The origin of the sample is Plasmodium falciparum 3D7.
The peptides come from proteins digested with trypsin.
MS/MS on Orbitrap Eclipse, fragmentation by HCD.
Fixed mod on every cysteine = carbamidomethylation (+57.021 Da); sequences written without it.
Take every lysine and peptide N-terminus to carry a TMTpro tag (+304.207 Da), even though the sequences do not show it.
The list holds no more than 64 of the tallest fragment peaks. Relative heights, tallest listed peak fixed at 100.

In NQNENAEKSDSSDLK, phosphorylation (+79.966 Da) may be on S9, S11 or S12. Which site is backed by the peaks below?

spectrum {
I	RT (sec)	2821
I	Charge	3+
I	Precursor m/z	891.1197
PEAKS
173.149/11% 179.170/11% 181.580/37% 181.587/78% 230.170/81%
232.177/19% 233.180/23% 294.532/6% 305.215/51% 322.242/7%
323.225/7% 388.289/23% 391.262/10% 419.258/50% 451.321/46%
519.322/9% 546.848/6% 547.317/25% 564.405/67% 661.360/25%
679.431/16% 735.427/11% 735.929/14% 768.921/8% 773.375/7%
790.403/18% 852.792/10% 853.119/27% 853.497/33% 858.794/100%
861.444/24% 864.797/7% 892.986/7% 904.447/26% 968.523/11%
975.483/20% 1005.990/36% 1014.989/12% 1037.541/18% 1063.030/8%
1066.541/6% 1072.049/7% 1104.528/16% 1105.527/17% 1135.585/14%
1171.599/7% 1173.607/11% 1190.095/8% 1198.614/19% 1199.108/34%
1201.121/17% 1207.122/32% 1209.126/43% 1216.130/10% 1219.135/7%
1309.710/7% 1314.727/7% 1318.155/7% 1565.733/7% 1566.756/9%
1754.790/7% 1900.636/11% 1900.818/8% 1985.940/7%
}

The modification sits at S9, so the peptide is NQNENAEKS(+79.97)DSSDLK. What is seen for y5 at 853.497 and y6 at 968.523 fits S9 and does not fit S11. When tested against y5 at 853.497 and y6 at 968.523, the placement at S9 holds and the placement at S12 does not.

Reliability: very strong
Identified fragments: 451.321 [y1]; 564.405 [y2]; 679.431 [y3]; 853.497 [y5]; 968.523 [y6]; 1005.990 [y12++]; 1063.030 [y13++]; 419.258 [b1]; 547.317 [b2]; 661.360 [b3]; 790.403 [b4]; 904.447 [b5]; 975.483 [b6]; 1104.528 [b7]; 768.921 [b8++]; 1037.541 [y7-H3PO4]; 735.427 [y8-H3PO4++]; 773.375 [b4-NH3]; 391.262 [a1]; 519.322 [a2]; 305.215 [cleaved tag]; 735.929 [y8-H3PO4++ isotope]; 1105.527 [b7 isotope]